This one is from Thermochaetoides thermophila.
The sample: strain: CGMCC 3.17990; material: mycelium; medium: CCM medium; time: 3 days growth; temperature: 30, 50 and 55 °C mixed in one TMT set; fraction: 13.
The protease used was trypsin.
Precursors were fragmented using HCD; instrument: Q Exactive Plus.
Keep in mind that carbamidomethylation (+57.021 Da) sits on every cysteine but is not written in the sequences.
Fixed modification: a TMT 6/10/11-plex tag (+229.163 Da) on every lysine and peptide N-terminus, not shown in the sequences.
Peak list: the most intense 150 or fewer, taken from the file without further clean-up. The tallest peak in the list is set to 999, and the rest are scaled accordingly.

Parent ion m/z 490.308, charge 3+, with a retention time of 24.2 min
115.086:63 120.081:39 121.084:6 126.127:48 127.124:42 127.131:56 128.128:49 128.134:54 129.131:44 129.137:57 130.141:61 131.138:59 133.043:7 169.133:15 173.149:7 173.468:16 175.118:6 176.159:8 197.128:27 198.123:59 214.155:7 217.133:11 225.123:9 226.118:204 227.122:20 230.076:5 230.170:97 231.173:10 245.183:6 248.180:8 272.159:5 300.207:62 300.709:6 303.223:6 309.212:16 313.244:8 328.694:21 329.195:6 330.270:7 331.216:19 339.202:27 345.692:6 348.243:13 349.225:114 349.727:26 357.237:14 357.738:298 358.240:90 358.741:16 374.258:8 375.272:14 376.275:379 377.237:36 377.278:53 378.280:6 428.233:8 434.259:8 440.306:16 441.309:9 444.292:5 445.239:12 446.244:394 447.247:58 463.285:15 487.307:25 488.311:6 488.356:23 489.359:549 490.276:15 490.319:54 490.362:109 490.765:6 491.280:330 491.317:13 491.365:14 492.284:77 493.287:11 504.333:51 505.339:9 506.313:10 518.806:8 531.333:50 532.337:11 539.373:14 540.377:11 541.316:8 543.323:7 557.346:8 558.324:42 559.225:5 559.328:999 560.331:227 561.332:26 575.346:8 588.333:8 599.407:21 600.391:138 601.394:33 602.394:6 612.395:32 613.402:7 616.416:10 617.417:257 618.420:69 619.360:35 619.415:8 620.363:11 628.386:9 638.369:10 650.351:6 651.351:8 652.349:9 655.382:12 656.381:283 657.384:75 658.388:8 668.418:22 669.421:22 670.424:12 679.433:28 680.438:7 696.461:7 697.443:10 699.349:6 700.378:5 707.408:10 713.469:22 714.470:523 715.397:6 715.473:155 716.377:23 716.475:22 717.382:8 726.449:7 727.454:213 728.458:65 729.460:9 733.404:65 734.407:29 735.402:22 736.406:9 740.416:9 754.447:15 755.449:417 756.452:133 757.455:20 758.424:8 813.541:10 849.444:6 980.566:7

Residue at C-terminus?
It is lysine (K).

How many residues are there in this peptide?
Peptide length = 9 residues.

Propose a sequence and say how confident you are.
TDLPVPQLK, probability 0.98

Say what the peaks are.
m/z 376.275: y1
m/z 245.183: y2++
m/z 617.417: y3
m/z 309.212: y3++
m/z 714.470: y4
m/z 357.738: y4++
m/z 813.541: y5
m/z 331.216: b1
m/z 446.244: b2
m/z 559.328: b3
m/z 656.381: b4
m/z 755.449: b5
m/z 980.566: b7
m/z 599.407: y3-H2O
m/z 600.391: y3-NH3
m/z 696.461: y4-H2O
m/z 697.443: y4-NH3
m/z 349.225: y4-NH3++
m/z 428.233: b2-H2O
m/z 541.316: b3-H2O
m/z 638.369: b4-H2O
m/z 303.223: a1
m/z 531.333: a3
m/z 628.386: a4
m/z 727.454: a5
m/z 169.133: int PV-CO
m/z 197.128: int PV
m/z 198.123: int PQ-CO
m/z 226.118: int PQ
m/z 339.202: int PQL
m/z 230.170: cleaved tag
m/z 126.127: reporter ion
m/z 127.124: reporter ion
m/z 127.131: reporter ion
m/z 128.128: reporter ion
m/z 128.134: reporter ion
m/z 129.131: reporter ion
m/z 129.137: reporter ion
m/z 130.141: reporter ion
m/z 131.138: reporter ion
m/z 227.122: int PQ isotope
m/z 231.173: cleaved tag isotope
m/z 349.727: y4-NH3++ isotope
m/z 358.240: y4++ isotope
m/z 358.741: y4++ 2nd isotope
m/z 377.278: y1 isotope
m/z 378.280: y1 2nd isotope
m/z 447.247: b2 isotope
m/z 532.337: a3 isotope
m/z 560.331: b3 isotope
m/z 561.332: b3 2nd isotope
m/z 601.394: y3-NH3 isotope
m/z 602.394: y3-NH3 2nd isotope
m/z 618.420: y3 isotope
m/z 657.384: b4 isotope
m/z 658.388: b4 2nd isotope
m/z 715.473: y4 isotope
m/z 716.475: y4 2nd isotope
m/z 728.458: a5 isotope
m/z 729.460: a5 2nd isotope
m/z 756.452: b5 isotope
m/z 757.455: b5 2nd isotope
Likely interfering peptide: FNPFNDQK/3 at m/z 489.94, with b2 491.280, y2 504.333, b3 588.333, y3 619.360, y4 733.404, b4 735.402, b5 849.444